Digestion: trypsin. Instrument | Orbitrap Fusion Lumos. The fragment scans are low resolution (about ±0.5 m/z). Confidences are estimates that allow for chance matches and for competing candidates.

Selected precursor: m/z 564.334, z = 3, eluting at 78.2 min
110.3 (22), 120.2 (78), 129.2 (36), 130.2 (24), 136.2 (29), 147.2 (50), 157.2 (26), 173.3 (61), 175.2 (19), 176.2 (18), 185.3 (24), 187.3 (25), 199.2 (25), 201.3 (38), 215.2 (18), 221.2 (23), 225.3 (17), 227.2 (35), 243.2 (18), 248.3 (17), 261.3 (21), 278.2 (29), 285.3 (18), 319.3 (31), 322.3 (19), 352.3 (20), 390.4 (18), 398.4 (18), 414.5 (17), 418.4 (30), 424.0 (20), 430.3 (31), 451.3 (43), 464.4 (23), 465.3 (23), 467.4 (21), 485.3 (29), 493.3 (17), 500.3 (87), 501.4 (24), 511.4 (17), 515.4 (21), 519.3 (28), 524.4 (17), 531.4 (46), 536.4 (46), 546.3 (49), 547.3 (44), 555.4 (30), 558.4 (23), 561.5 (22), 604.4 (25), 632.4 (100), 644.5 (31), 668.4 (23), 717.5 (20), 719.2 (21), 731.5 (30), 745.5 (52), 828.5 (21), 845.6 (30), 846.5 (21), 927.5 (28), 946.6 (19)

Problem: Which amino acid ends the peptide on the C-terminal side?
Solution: Residue: lysine (K).

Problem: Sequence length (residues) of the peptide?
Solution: Residue count: 15.

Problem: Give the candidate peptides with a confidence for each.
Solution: RQLSFLTNSLLVATK
Confidence: 99%

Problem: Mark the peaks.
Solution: 120.2 [F immonium]; 129.2 [a1 or y1-H2O]; 147.2 [y1]; 243.2 [b4++]; 248.3 [y2]; 285.3 [b2]; 319.3 [y3]; 398.4 [b3]; 418.4 [y4]; 424.0 [b7++]; 467.4 [b4-H2O]; 485.3 [b4]; 515.4 [b9-H2O++]; 524.4 [b9++]; 531.4 [y5]; 558.4 [prec-H2O+++]; 632.4 [b5]; 644.5 [y6]; 717.5 [a6]; 731.5 [y7]; 745.5 [b6]; 828.5 [b7-H2O or y8-NH3]; 845.6 [y8]; 946.6 [y9]

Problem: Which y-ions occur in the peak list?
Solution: y1, y2, y3, y4, y5, y6, y7, y8 and y9.

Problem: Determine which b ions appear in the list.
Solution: b2, b3, b4, b5, b6, b7 and b9.

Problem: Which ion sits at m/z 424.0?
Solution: m/z: 424.0 | Ion: b7++ | Description: the first 7 residues (RQLSFLT), charge 2+